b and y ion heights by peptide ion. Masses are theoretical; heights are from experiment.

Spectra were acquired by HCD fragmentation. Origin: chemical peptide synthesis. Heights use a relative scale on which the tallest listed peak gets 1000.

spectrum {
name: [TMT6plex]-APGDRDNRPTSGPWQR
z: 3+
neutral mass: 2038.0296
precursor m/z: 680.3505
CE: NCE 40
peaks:
  175.1190:1000 y(1)
  599.8074:710 y(10)(2+)
  928.4636:580 y(8)
  301.2073:450 b(1)
  570.3085:430 b(4)
  932.9662:210 b(15)(2+)
  841.4365:190 b(6)
  735.3715:150 y(12)(2+)
  643.3311:140 y(5)
  657.3209:140 y(11)(2+)
  421.2219:120 b(6)(2+)
  730.3631:120 y(6)
  831.4108:120 y(7)
  586.3096:90 y(4)
  727.3709:90 b(12)(2+)
  726.4096:80 b(5)
  556.2939:70 b(8)(2+)
  464.7354:50 y(8)(2+)
}

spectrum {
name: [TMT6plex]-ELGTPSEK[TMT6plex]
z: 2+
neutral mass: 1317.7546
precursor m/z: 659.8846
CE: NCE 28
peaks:
  689.4031:1000 y(4)
  630.3660:770 b(4)
  359.2128:680 b(1)
  472.2969:440 b(2)
  376.2757:400 y(1)
  847.4723:260 y(6)
  960.5563:210 y(7)
  529.3184:170 b(3)
  943.4934:130 b(7)
  790.4508:100 y(5)
  505.3183:60 y(2)
  592.3503:50 y(3)
  814.4508:40 b(6)
  345.2052:30 y(4)(2+)
}

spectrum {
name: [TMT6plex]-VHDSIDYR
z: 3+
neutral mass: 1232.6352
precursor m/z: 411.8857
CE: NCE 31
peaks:
  338.1823:1000 y(2)
  329.2386:440 b(1)
  291.1659:410 b(3)(2+)
  233.6524:340 b(2)(2+)
  334.6819:260 b(4)(2+)
  453.2092:240 y(3)
  653.3253:230 y(5)
  175.1190:160 y(1)
  466.2975:150 b(2)
  668.3565:150 b(4)
  768.3522:140 y(6)
  566.2933:130 y(4)
  581.3245:70 b(3)
}

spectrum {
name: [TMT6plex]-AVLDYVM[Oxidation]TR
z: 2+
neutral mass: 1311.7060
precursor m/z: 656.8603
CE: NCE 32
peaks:
  628.3867:1000 b(4)
  791.4501:470 b(5)
  890.5185:350 b(6)
  685.3338:270 y(5)
  301.2073:200 b(1)
  400.2757:180 b(2)
  175.1190:160 y(1)
  513.3598:100 b(3)
  1012.5132:90 y(8)
  276.1666:70 y(2)
  913.4448:70 y(7)
  800.3607:50 y(6)
  1037.5538:50 b(7)
  1138.6016:30 b(8)
}

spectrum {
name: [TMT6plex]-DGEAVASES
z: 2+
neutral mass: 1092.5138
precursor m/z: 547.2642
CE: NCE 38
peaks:
  602.2983:1000 b(4)
  701.3668:620 b(5)
  531.2612:280 b(3)
  772.4039:270 b(6)
  859.4359:80 b(7)
  106.0499:60 y(1)
  235.0925:30 y(2)
  345.1971:30 b(1)
  322.1245:20 y(3)
  402.2186:20 b(2)
}